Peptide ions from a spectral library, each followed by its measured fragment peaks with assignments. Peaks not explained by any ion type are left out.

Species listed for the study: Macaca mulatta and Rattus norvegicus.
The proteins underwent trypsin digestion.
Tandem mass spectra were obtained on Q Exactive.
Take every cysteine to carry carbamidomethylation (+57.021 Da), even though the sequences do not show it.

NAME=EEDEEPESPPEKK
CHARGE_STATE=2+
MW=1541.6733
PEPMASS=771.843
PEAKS
129.102 = 18 <y1-H2O>;
130.086 = 6 <y1-NH3>;
147.113 = 8 <y1>;
227.102 = 8 <internal EP>;
231.097 = 13 <a2>;
241.081 = 23 <b2-H2O>;
245.076 = 42 <internal ED>;
259.091 = 15 <b2>;
275.207 = 7 <y2>;
314.134 = 9 <internal PES>;
324.155 = 6 <internal PPE>;
356.108 = 33 <b3-H2O>;
374.118 = 22 <b3>;
452.251 = 15 <internal PPEK>;
456.244 = 9 <y8²⁺>;
485.150 = 12 <b4-H2O>;
501.303 = 10 <y4>;
503.161 = 12 <b4>;
598.355 = 58 <y5>;
637.279 = 6 <internal PESPPE>;
685.387 = 27 <y6>;
762.837 = 6 <precursor-H2O²⁺>;
763.336 = 9 <precursor-NH3²⁺>;
893.471 = 6 <y8-H2O>;
911.482 = 100 <y8>;
1040.523 = 14 <y9>
//
Estimated confidence: secure

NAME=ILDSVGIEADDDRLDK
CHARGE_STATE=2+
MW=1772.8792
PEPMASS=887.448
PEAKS
129.102 = 91 <y1-H2O>;
147.112 = 18 <y1>;
199.179 = 33 <a2>;
227.174 = 25 <b2>;
229.117 = 14 <internal LD>;
342.201 = 16 <b3>;
411.223 = 16 <b4-H2O>;
531.325 = 24 <y4>;
646.351 = 23 <y5>;
761.376 = 17 <y6>;
947.446 = 25 <y8>;
1076.478 = 49 <y9>;
1189.575 = 22 <y10>;
1228.572 = 15 <y11-H2O>;
1246.590 = 100 <y11>;
1345.662 = 16 <y12>;
1432.686 = 15 <y13>;
1547.716 = 21 <y14>
//
Estimated confidence: secure